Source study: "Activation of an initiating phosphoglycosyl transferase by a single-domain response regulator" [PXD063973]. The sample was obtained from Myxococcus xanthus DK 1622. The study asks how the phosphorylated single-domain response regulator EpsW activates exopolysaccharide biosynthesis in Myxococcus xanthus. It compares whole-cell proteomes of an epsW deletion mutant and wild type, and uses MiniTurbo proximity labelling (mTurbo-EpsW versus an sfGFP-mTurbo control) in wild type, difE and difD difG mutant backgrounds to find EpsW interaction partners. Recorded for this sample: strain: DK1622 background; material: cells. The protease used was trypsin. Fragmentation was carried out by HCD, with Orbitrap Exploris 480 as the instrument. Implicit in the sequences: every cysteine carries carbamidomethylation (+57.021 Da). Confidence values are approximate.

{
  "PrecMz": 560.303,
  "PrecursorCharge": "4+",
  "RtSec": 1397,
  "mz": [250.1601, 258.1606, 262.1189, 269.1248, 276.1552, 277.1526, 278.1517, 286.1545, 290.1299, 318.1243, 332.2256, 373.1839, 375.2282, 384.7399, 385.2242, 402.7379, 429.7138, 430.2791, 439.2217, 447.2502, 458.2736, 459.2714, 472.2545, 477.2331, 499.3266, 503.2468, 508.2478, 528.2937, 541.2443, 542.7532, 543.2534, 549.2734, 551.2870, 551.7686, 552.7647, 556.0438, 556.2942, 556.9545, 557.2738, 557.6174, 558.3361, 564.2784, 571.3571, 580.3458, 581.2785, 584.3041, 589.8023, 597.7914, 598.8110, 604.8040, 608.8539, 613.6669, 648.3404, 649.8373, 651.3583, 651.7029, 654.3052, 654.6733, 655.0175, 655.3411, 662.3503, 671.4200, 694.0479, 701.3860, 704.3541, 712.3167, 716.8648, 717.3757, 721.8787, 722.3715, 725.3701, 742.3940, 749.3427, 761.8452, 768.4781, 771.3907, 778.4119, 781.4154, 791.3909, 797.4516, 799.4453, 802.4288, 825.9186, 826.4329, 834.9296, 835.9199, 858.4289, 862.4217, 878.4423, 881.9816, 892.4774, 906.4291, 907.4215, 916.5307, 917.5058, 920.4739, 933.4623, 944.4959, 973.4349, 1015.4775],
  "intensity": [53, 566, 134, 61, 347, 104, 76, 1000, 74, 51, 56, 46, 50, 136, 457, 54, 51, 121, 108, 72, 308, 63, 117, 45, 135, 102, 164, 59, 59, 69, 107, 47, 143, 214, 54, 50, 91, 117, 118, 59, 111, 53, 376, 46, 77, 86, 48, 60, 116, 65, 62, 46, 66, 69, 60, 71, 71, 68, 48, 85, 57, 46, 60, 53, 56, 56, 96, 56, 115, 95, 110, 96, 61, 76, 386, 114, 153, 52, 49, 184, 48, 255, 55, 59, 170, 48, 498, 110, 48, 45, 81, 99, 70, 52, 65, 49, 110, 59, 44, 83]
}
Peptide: YLEAAEANKTEHLPLQLAAR
Probability correct: 90%
Other contenders: nothing close
Elemental formula: C99H160N28O31 | Theoretical neutral mass: 2237.1804 Da | Matched intensity: 10% | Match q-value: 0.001 | Source protein: Tetratricopeptide repeat protein (MXAN_5499, Q1D131) | Taxon: Myxococcus xanthus | Precursor neutral mass: 2237.183 Da
Annotated peaks: 768.4781 = y7, 384.7399 = y7^2, 430.2791 = y4, 558.3361 = y5, 277.1526 = b2, 556.2942 = prec-17^4+i, 654.6733 = y18^3, 556.0438 = prec-17^4, 671.4200 = y6, 477.2331 = b4